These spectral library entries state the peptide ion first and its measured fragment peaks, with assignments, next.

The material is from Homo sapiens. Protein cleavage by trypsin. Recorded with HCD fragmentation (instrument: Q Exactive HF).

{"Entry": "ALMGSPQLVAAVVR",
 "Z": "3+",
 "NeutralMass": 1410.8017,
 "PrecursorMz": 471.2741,
 "mz_array": [100.534, 101.071, 102.055, 104.053, 110.072, 113.060, 115.087, 117.698, 120.081, 126.092, 127.076, 129.055, 129.102, 130.086, 131.070, 133.086, 136.076, 143.118, 147.102, 147.113, 148.076, 149.081, 155.070, 157.134, 161.081, 171.113, 173.081, 173.129, 175.119, 185.129, 185.165, 187.097, 195.088, 197.128, 198.123, 199.180, 201.123, 203.127, 204.135, 213.060, 215.140, 221.128, 226.119, 227.175, 231.071, 233.164, 242.150, 243.134, 247.049, 249.081, 249.161, 257.160, 273.082, 274.187, 276.102, 288.203, 294.156, 295.140, 299.097, 299.966, 311.208, 317.108, 339.203, 341.218, 347.138, 356.229, 373.256, 381.147, 419.277, 422.212, 432.227, 442.214, 444.292, 455.251, 460.222, 468.790, 476.801, 483.258, 488.282, 492.223, 501.216, 515.330, 534.742, 551.259, 567.261, 574.305, 601.365, 614.305, 614.398, 651.346, 667.324, 685.333, 714.451, 727.482, 798.415, 838.514, 855.540, 952.593, 1096.651, 1350.199],
 "intensity_array": [3, 9, 4, 10, 8, 3, 12, 3, 18, 3, 20, 6, 16, 6, 14, 14, 15, 9, 2, 8, 2, 6, 5, 49, 4, 6, 4, 5, 24, 18, 6, 4, 5, 5, 4, 10, 4, 2, 3, 3, 3, 3, 31, 6, 23, 3, 10, 3, 8, 4, 4, 10, 7, 8, 4, 2, 5, 3, 20, 5, 2, 26, 10, 3, 3, 5, 15, 3, 2, 2, 4, 3, 34, 4, 6, 3, 7, 3, 7, 3, 5, 100, 3, 4, 3, 3, 6, 3, 49, 5, 7, 8, 12, 36, 3, 5, 7, 8, 3, 3],
 "assignment": ["", "Q immonium", "", "M immonium", "", "", "", "", "", "", "", "", "", "", "", "", "", "int. VA-CO", "", "", "", "", "", "a2+", "", "int. VA", "", "", "y1+", "b2+", "", "", "", "", "int. PQ-CO", "", "", "", "", "", "", "", "int. PQ", "", "", "", "int. QL", "", "", "", "", "y2-NH3+", "", "y2+", "int. MGS", "", "", "", "", "", "", "", "int. PQL", "int. QLV", "", "y3-NH3+", "y3+", "", "", "", "a5+", "b5-H2O+", "y4+", "", "b5+", "", "y9++", "", "", "", "", "y5+", "", "", "", "", "", "", "y6+", "", "b7-H2O+", "b7+", "", "y7+", "b8+", "y8-NH3+", "y8+", "y9+", "y11+", ""]}
Estimated probability: 0.99